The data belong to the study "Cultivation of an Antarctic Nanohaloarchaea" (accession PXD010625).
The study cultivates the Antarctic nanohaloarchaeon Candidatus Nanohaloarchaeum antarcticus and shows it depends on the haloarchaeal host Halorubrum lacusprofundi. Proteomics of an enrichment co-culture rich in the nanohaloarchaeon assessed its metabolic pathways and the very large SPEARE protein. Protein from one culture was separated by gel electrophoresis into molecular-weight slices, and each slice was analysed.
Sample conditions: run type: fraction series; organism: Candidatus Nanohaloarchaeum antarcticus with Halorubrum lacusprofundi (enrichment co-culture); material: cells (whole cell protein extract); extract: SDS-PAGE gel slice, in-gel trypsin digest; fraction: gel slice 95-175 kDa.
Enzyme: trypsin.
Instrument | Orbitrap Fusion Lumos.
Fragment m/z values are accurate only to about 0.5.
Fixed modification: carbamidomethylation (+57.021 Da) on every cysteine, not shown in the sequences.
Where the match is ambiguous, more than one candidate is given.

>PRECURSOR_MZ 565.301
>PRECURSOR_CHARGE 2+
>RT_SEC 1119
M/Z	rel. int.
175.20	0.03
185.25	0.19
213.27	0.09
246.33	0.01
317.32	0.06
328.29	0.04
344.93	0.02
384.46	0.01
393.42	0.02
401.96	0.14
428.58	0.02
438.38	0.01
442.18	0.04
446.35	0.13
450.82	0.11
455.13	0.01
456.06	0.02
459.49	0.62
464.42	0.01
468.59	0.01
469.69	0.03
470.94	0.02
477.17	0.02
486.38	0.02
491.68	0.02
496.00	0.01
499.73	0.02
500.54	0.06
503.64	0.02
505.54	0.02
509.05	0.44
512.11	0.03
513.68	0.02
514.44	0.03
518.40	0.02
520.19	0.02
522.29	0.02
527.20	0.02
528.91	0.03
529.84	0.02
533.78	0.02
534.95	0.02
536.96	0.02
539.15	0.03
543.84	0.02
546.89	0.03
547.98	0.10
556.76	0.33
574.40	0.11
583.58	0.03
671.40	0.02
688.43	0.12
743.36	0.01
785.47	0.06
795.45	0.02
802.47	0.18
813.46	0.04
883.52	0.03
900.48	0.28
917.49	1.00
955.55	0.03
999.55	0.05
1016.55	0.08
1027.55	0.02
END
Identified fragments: y8 917.49, y8++ 459.49, y9++ 509.05, prec-H2O++ 556.76, y8-NH3 900.48, a2 185.25, y7 802.47, y7++ 401.96, y4 446.35, y6 688.43, y5 574.40, b2 213.27, y9 1016.55, y3 317.32, y9-NH3 999.55, b4 442.18, b7 813.46, b3 328.29, y1 175.20, b9 955.55, y6-NH3 671.40, b7-H2O 795.45
Match: LVDNNKEAAR
Est. probability: 99%
PTMs: none
Molecular formula: C46H80N16O17
Monoisotopic mass: 1128.5887 Da
Matched intensity: 79%
Backbone bonds with an ion: 8 of 9
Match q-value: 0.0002
Neutral mass: 1128.587 Da
Order not shown by the fragments: none